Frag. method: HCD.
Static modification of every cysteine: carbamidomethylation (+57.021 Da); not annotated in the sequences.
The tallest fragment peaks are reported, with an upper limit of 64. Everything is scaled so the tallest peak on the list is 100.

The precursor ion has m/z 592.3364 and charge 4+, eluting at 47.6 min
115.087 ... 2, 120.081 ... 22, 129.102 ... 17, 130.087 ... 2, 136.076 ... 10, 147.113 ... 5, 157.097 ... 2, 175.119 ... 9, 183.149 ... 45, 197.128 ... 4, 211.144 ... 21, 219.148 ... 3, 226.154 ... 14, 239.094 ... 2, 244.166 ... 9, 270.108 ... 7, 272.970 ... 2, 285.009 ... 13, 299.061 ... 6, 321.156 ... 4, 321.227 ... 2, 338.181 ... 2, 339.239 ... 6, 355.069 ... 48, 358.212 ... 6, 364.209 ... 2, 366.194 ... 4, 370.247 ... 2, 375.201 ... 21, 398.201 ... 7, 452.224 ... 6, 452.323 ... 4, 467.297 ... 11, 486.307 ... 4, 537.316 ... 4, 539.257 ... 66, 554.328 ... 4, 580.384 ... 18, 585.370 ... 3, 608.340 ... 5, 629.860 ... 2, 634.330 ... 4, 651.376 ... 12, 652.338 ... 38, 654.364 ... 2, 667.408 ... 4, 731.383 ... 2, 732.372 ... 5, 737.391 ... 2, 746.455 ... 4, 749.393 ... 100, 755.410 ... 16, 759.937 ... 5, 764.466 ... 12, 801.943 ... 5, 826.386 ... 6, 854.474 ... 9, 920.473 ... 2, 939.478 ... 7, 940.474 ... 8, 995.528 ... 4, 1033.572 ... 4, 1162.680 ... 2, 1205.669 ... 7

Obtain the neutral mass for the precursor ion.
2365.316 Da, where the mass equals 4 times (m/z − 1.00728).

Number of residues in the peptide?
Residue count: 22.

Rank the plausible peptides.
LPKLGAPSPGDKPIFVPLSNYR, 0.99

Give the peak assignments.
  175.12 y1 +R
  338.18 y2 +Y
  452.22 y3 +N
  539.26 y4 +S
  652.34 y5 +L
  749.39 y6 +P
  375.20 y6^2
  995.53 y8 +FV
  1205.67 y10 +PI
  211.14 b2 +LP
  339.24 b3 +K
  452.32 b4 +L
  580.38 b6 +GA
  764.47 b8 +PS
  1033.57 b11 +PGD
  629.86 b13^2 +KP
  759.94 b15^2 +IF
  321.16 y2-NH3
  634.33 y5-H2O
  731.38 y6-H2O
  732.37 y6-NH3
  366.19 y6-H2O^2
  321.23 b3-H2O
  746.46 b8-H2O
  183.15 a2
  197.13 internal VP
  226.15 internal PK
  270.11 internal PGD
  358.21 internal PIF
  370.25 internal KLGA
  398.20 internal PGDK
  467.30 internal PKLGA
  486.31 internal KPIF
  608.34 internal PGDKPI
  120.08 Imm-F
  136.08 Imm-Y

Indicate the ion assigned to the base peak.
m/z 749.393 is y6: the last 6 residues (PLSNYR), charge 1+.

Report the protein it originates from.
Napsin-A (NAPSA, O96009), residues 53 to 74.

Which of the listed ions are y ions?
y1, y2, y3, y4, y5, y6, y8 and y10.